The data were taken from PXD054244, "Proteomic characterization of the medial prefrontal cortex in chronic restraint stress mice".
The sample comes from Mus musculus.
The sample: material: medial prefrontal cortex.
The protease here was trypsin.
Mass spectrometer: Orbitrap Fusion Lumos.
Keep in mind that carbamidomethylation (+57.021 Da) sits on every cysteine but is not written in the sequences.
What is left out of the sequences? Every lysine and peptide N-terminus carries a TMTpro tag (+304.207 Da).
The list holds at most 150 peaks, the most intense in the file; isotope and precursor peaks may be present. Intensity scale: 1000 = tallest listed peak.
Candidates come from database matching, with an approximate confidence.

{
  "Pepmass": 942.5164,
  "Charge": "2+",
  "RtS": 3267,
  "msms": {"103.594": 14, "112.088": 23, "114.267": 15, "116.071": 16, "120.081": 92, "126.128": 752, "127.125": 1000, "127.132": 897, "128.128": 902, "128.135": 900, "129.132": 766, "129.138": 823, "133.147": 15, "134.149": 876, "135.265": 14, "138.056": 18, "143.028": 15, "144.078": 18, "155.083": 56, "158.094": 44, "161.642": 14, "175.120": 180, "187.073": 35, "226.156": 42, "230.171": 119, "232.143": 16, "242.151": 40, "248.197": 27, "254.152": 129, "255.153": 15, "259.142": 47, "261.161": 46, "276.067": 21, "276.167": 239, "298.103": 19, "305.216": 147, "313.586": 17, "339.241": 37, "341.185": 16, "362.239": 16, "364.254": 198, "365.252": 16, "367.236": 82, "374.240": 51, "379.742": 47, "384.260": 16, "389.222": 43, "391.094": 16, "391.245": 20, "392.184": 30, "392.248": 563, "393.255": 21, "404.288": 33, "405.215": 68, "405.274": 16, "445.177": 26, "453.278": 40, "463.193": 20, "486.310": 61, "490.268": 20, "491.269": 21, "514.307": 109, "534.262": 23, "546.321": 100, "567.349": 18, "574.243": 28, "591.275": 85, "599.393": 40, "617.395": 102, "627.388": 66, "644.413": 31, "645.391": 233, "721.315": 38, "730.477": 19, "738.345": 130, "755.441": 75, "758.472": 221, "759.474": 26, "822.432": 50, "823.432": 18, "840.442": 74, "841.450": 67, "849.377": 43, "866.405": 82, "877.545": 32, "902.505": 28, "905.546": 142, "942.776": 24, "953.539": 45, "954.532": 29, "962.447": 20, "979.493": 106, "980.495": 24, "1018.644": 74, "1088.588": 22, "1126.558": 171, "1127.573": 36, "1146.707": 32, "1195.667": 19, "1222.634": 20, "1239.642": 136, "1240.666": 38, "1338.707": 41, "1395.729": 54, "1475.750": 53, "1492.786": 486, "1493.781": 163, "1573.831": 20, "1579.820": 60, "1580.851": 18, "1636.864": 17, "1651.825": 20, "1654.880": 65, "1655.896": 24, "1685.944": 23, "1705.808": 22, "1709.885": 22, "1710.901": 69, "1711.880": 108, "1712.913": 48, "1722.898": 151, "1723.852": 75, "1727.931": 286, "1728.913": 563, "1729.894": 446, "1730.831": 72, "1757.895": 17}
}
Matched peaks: y1 = 175.120; y2 = 276.167; y3 = 405.215; y5 = 591.275; y6 = 738.345; y7 = 866.405; y8 = 979.493; y9 = 1126.558; y10 = 1239.642; y11 = 1338.707; y12 = 1395.729; y13 = 1492.786; b1 = 392.248; b3 = 546.321; b4 = 645.391; b5 = 758.472; b6 = 905.546; y1-NH3 = 158.094; y2-NH3 = 259.142; y5-NH3 = 574.243; y6-NH3 = 721.315; y7-NH3 = 849.377; y13-NH3 = 1475.750; b4-H2O = 627.388; a1 = 364.254; a4 = 617.395; a5 = 730.477; a6 = 877.545; internal-PG = 155.083; internal-GE = 187.073; internal-LQ = 242.151; internal-PGV = 254.152; internal-LF = 261.161; internal-PGVL = 367.236; internal-FLQ = 389.222; internal-PGVLF = 514.307; immonium R-NH3 = 112.088; immonium F = 120.081; intact tag = 305.216; reporter ion = 126.128; reporter ion = 127.125; reporter ion = 127.132; reporter ion = 128.128; reporter ion = 128.135; reporter ion = 129.132; reporter ion = 129.138; reporter ion = 133.147; reporter ion = 134.149; internal-PGV iso1 = 255.153; b5 iso1 = 759.474; y8 iso1 = 980.495; y13 iso1 = 1493.781
What it could be: {"SPGVLFLQFGEETR": 0.99}
Monoisotopic mass: 1883.0114 Da; Taxon: Mus musculus